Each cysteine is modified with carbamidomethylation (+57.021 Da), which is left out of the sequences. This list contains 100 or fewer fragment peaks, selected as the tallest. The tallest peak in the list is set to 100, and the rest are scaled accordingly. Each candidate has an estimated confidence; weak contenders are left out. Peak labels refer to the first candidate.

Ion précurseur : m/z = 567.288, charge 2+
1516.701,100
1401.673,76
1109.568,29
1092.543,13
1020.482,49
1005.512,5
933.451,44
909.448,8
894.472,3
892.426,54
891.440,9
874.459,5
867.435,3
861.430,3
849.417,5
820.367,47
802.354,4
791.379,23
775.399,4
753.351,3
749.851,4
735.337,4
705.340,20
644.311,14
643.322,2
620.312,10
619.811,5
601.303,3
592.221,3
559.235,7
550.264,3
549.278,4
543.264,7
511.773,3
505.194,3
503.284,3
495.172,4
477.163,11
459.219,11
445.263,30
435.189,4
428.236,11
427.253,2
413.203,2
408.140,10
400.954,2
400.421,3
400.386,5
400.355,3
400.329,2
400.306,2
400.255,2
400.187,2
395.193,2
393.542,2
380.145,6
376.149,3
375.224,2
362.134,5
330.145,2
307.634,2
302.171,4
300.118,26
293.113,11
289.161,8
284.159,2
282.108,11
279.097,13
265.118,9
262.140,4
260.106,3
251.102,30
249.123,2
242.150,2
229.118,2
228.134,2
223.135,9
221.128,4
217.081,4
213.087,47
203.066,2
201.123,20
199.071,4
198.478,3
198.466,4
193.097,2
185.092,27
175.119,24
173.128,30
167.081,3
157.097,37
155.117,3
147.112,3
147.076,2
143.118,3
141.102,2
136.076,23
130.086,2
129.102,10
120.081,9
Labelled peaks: [(147.112, "y1 +K"), (262.140, "y2 +D"), (375.224, "y3 +L"), (503.284, "y4 +Q"), (705.340, "y6 +SD"), (820.367, "y7 +D"), (933.451, "y8 +L"), (1020.482, "y9 +S"), (201.123, "b2 +LS"), (129.102, "y1-H2O"), (130.086, "y1-NH3"), (802.354, "y7-H2O"), (173.128, "a2")]
Assignment: LSLDSDQLDK
Certainty: 0.99
Calculated mass: 1132.5612 Da
Share of listed intensity explained: 21%
Bond coverage: 8 of 9
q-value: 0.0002
Protein match: Elongation factor Ts, mitochondrial (G4V8Y1)
Location: 137-146
Stretches of unproven order: S5-D6
Apparently also in the isolation window: SPDYESITFTDNRR [z=3] - y1 175.119, b2 185.092, b3 300.118, y3 445.263, b5 592.221, y7 909.448, y9 1109.568, y11 1401.673, y12 1516.701

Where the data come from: Sample source (organism): Schistosoma mansoni. Experimental condition: material: esophageal fragment of adult worm; time: adult, 45 days after mouse infection. Peptides were produced with trypsin as the protease. Acquisition was done on Q Exactive HF.